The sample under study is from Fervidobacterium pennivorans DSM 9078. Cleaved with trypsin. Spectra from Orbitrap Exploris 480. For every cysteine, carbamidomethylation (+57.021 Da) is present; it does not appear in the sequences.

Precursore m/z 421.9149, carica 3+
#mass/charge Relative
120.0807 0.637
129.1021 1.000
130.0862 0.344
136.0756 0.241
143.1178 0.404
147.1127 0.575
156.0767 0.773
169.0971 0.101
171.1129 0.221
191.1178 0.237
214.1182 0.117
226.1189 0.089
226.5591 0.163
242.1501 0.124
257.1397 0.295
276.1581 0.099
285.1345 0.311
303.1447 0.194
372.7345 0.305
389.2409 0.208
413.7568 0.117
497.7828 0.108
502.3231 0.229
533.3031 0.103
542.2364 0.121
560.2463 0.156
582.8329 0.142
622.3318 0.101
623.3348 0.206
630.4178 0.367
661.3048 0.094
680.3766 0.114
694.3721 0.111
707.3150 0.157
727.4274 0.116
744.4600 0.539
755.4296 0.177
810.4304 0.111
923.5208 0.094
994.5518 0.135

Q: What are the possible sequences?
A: VGIALEKDYKK
Match probability: 99%
Not ruled out: none

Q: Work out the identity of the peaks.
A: a2 (129.1021), y1-NH3 (130.0862), imm. Y (136.0756), y1 (147.1127), internal-GIA (242.1501), y8++ (497.7828), y10++ (582.8329), y6 (810.4304), y7 (923.5208), y8 (994.5518)

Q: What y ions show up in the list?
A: y1, y6, y7, y8 and y10.

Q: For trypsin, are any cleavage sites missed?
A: Cleavage was missed after K7 and K10, for a total of 2.

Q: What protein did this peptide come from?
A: CRISPR-associated protein, Cmr3 family (Ferpe_1535, H9UDL0), residues 182 to 192.

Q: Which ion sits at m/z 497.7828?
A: The peak at m/z 497.7828 belongs to y8++, i.e. the last 8 residues (ALEKDYKK), charge 2+.